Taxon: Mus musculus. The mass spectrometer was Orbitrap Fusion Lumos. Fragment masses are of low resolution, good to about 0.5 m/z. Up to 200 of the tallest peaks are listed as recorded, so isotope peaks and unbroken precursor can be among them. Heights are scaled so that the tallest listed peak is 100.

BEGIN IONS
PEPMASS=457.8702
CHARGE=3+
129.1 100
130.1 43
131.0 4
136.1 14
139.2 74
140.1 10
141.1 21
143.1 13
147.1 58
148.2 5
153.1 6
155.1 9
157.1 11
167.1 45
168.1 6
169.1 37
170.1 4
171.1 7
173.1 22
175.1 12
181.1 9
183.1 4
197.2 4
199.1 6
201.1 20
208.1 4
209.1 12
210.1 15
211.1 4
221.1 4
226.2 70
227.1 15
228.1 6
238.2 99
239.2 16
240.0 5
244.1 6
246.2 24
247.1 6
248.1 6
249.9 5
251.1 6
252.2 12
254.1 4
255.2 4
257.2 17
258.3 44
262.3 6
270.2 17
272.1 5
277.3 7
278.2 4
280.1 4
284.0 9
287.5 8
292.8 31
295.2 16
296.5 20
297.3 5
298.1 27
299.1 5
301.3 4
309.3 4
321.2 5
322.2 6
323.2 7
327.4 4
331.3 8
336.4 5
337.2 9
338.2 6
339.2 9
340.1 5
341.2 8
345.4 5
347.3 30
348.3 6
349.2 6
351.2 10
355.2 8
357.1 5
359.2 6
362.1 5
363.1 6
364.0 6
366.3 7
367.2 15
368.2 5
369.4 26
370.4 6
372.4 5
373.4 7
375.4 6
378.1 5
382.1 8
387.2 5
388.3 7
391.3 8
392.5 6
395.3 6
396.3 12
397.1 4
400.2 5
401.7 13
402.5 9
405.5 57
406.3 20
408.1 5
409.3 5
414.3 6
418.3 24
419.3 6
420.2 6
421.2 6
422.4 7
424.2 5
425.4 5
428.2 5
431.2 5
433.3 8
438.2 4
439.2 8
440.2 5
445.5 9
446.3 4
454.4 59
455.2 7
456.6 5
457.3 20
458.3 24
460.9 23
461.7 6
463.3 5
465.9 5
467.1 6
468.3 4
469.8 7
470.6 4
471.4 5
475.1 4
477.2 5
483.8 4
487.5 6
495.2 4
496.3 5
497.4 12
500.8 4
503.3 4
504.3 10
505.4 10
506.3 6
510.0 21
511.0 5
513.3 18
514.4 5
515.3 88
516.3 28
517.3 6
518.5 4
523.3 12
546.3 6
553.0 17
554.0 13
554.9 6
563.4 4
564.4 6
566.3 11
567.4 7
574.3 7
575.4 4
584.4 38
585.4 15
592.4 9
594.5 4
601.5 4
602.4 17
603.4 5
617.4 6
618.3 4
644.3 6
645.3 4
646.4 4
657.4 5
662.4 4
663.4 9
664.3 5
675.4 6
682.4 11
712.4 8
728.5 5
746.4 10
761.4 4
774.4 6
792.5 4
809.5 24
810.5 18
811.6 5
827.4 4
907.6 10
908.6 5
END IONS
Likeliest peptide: S[Phospho]PAEPKS[Phospho]PATVK
Posterior probability: 0.99
PTMs: phosphorylation on S1 and phosphorylation on S7
Chemical formula: C53H92N14O24P2
Monoisotopic mass: 1370.5884 Da
Explained intensity: 32%
From protein: Neurofilament heavy polypeptide (Nefh, P19246)
Position in protein: 577-588
Fragment matches:
129.1,y_1-H2O
238.2,b_3-H3PO4 or y_7-H3PO4^3
515.3,y_5
454.4,y_8^2
147.1,y_1
405.5,y_8-H3PO4^2 or y_7^2
167.1,b_2-H3PO4
258.3,y_5^2
292.8,y_6-H3PO4^2
347.3,y_3
516.3,y_5 13C
418.3,y_4
246.2,y_2
513.3,b_9^2
367.2,b_4-H3PO4
907.6,y_8
505.4,y_10-H3PO4^2
504.3,b_9-H2O^2
419.3,y_4 13C
908.6,y_8 13C